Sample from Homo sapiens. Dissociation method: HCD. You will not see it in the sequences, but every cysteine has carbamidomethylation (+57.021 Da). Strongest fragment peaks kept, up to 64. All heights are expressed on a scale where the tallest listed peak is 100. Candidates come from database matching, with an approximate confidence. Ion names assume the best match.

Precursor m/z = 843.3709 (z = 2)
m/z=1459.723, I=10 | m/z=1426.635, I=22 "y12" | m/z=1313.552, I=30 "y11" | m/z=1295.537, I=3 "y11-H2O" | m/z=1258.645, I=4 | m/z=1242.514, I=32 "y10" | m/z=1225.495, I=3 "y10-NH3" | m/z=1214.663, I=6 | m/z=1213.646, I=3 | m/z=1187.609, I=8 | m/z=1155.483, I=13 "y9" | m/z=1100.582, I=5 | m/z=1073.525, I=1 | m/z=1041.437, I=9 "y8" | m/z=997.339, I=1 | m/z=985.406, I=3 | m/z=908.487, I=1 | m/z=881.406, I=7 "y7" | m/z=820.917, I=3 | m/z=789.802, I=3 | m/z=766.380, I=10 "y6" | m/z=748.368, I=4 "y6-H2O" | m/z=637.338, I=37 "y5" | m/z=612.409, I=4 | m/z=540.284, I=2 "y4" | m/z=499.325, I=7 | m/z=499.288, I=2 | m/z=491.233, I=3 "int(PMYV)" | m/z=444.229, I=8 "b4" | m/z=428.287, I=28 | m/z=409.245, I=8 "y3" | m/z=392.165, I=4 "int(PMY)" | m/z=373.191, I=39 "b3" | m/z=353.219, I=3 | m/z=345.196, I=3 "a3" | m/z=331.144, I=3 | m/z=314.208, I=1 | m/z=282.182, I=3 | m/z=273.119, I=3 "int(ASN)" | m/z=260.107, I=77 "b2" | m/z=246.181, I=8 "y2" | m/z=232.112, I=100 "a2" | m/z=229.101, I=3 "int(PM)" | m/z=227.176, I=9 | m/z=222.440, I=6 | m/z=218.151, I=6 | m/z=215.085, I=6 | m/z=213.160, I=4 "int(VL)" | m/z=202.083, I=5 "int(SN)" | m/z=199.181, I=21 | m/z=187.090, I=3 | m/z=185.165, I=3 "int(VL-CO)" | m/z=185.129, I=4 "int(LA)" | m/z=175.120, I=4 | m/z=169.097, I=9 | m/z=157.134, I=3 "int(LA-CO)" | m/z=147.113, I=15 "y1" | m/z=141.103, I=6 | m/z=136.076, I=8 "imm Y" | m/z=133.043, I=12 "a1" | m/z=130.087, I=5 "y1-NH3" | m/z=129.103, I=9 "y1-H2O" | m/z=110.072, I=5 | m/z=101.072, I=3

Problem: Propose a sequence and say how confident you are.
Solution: CVLASNCDEPMYVK
Chance of being right: 99%

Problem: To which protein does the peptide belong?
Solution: Small ribosomal subunit protein eS12 (RPS12, P25398), residues 50 to 63.

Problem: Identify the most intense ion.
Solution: Ion a2 is the peak at m/z 232.112: the first 2 residues (CV), charge 1+, minus CO.